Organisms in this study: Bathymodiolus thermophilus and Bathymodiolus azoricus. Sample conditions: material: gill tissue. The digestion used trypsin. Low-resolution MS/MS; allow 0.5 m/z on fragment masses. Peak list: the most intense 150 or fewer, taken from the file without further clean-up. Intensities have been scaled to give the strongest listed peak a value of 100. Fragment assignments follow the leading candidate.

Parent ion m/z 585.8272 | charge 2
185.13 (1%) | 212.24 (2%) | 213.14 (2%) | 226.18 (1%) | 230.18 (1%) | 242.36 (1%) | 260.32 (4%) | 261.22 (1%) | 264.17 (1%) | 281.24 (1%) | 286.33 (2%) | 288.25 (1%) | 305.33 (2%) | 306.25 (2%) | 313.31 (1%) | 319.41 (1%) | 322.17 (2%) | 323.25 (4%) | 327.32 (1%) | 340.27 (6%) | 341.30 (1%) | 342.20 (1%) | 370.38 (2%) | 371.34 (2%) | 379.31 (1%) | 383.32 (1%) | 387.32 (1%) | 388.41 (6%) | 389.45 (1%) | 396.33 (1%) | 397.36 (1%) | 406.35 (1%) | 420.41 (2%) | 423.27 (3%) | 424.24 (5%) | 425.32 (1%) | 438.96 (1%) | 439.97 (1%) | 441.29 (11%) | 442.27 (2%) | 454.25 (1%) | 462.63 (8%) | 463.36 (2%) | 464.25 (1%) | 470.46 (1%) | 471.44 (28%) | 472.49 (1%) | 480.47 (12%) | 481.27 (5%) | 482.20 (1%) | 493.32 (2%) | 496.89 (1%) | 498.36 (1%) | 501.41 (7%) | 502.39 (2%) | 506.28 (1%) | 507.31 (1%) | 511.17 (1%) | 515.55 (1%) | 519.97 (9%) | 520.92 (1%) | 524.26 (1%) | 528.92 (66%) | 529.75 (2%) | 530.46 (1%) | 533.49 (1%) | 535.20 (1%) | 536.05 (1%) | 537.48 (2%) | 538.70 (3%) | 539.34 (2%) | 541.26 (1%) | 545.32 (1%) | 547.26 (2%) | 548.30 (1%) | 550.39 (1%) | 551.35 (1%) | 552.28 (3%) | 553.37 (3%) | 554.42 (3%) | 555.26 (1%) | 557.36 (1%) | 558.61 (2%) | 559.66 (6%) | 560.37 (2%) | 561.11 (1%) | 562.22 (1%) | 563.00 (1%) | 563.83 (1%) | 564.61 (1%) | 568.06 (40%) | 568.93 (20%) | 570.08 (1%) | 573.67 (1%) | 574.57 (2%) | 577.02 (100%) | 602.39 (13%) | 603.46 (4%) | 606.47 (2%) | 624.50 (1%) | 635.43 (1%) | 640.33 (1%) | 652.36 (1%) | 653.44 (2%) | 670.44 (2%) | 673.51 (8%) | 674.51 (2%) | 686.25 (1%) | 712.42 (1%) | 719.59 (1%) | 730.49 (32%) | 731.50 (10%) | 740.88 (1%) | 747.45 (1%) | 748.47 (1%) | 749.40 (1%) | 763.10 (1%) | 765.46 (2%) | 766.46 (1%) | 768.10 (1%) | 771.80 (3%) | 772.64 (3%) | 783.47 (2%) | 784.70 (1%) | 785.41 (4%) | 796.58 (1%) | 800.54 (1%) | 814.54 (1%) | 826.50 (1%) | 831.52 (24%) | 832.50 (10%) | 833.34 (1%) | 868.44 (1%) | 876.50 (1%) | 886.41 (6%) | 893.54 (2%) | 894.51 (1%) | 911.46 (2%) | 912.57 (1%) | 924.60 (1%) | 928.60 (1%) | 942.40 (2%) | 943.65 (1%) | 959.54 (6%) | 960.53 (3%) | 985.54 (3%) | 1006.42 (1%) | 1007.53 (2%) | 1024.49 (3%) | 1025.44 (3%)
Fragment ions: 260.32 y2 +IK, 388.41 y3 +Q, 501.41 y4 +I, 602.39 y5 +T, 673.51 y6 +A, 730.49 y7 +G, 831.52 y8 +T, 959.54 y9 +Q, 480.47 y9(2+), 528.92 y10(2+) +P, 212.24 b2 +NP, 340.27 b3 +Q, 441.29 b4 +T, 783.47 b8, 911.46 b9 +Q, 1024.49 b10 +I, 371.34 y3-NH3, 471.44 y9-H2O(2+), 519.97 y10-H2O(2+), 322.17 b3-H2O, 323.25 b3-NH3, 423.27 b4-H2O, 424.24 b4-NH3, 552.28 b6-NH3, 1007.53 b10-NH3, 577.02 precursor-H2O(2+), 389.45 y3 iso1, 425.32 b4-NH3 iso1, 442.27 b4 iso1, 502.39 y4 iso1, 603.46 y5 iso1, 674.51 y6 iso1, 731.50 y7 iso1, 832.50 y8 iso1, 912.57 b9 iso1, 960.53 y9 iso1, 1025.44 b10 iso1
First choice: NPQTGATIQIK
Match confidence: high, 99%
Lower-ranked matches: none
Error: -0.5 ppm; Intensity explained: 65%; Backbone bonds with an ion: 10 of 10